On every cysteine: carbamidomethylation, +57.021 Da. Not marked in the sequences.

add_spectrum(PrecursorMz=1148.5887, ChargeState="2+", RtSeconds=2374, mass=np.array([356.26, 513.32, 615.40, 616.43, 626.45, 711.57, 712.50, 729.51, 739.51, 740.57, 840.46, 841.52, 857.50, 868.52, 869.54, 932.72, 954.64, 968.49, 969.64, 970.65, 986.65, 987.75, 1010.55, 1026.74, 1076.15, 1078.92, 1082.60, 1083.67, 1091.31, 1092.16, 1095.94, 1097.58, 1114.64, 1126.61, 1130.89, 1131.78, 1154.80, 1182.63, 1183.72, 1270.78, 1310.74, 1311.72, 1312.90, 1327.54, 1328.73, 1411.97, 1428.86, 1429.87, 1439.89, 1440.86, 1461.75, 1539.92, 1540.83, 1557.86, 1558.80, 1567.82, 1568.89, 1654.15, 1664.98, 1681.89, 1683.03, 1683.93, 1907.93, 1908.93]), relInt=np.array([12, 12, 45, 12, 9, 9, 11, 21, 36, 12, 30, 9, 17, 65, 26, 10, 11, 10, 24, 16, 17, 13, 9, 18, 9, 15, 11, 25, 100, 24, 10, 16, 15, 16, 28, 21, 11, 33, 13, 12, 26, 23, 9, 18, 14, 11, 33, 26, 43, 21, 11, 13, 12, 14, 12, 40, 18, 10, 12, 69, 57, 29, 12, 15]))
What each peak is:
y5: 615.40
y6: 729.51
y7: 857.50
y8: 986.65
y9: 1114.64
y11: 1270.78
y13: 1428.86
y14: 1557.86
y19^2: 1091.31
b4: 513.32
b5: 626.45
b6: 739.51
b7: 868.52
b8: 969.64
b9: 1026.74
b10: 1083.67
b11: 1182.63
b12: 1310.74
b13: 1439.89
b14: 1567.82
b15: 1681.89
b17: 1907.93
b17^2: 954.64
y8-H2O: 968.49
y9-NH3: 1097.58
b15-NH3: 1664.98
y7-NH3 or a7: 840.46
y5 13C: 616.43
b6 13C: 740.57
b7 13C: 869.54
b8 13C: 970.65
y8 13C: 987.75
b11 13C: 1183.72
b12 13C: 1311.72
y13 13C: 1429.87
b13 13C: 1440.86
y14 13C: 1558.80
b14 13C: 1568.89
b15 13C: 1683.03
b17 13C: 1908.93
Interpretation: DIQRLIETGGVQEQNPEELK
Match confidence: confident, 99%
Mods: none
Matched intensity: 76%
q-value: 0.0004
Source protein: Lipoamide acyltransferase component of branched-chain alpha-keto acid dehydrogenase complex (bfmBB, P37942)
Taxon: Bacillus subtilis
Measured neutral mass: 2295.163 Da
Residues whose order the peaks leave open: I2-R4, P16-E17, E18-K20

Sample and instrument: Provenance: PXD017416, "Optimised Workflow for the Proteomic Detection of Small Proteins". Sample from Bacillus subtilis subsp. subtilis str. 168. The sample: strain: 168 trp+; material: cells (intracellular proteins); extract: Lys-C digest; method: LTQ Orbitrap Elite, CID. Precursor fragmentation: CID. Fragment m/z values are accurate only to about 0.5.